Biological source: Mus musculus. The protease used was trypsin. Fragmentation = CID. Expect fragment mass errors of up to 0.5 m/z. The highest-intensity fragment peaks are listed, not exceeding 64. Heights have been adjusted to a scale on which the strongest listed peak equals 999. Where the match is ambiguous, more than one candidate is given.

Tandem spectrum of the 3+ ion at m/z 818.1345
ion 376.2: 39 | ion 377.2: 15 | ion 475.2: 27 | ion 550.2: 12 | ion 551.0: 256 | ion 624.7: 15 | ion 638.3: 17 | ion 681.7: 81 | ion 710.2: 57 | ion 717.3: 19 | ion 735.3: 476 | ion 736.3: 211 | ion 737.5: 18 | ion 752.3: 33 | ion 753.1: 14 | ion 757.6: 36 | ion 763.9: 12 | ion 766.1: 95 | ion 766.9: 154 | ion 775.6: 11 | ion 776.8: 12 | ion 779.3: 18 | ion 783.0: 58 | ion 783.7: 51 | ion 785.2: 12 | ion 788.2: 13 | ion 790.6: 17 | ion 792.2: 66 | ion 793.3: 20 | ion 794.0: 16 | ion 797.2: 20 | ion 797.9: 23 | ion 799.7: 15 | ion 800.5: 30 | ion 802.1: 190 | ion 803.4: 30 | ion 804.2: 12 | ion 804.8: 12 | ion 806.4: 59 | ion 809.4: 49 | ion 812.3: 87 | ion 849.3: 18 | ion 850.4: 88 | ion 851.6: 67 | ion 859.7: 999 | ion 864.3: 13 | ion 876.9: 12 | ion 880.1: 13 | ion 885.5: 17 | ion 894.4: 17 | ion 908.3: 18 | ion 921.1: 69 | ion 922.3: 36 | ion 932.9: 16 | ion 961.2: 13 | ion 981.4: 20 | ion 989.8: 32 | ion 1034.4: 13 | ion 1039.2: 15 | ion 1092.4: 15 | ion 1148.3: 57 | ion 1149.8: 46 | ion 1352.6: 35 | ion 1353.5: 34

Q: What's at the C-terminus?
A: The residue is lysine (K).

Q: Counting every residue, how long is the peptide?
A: Its length is 16 residues.

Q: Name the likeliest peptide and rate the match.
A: [+229.1629]-GLK[+229.1629]PMDFNGLADPYVK[+229.1629]
Conf.: 0.99

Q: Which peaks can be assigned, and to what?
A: 376.2 y1+ | 475.2 y2+ | 551.0 b6++ | 681.7 b8++ | 735.3 y4+ | 736.3 y4+ isotope | 766.9 b10++ | 802.1 b11++ | 812.3 p-H2O+++ | 850.4 y5+ | 859.7 b12++ | 1352.6 y10+ | 1353.5 y10+ isotope

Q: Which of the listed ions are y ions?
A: y1, y2, y4, y5 and y10.

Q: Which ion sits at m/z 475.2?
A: What appears at m/z 475.2 is y2+, namely the last 2 residues (VK), charge 1+.

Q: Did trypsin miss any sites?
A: None were missed.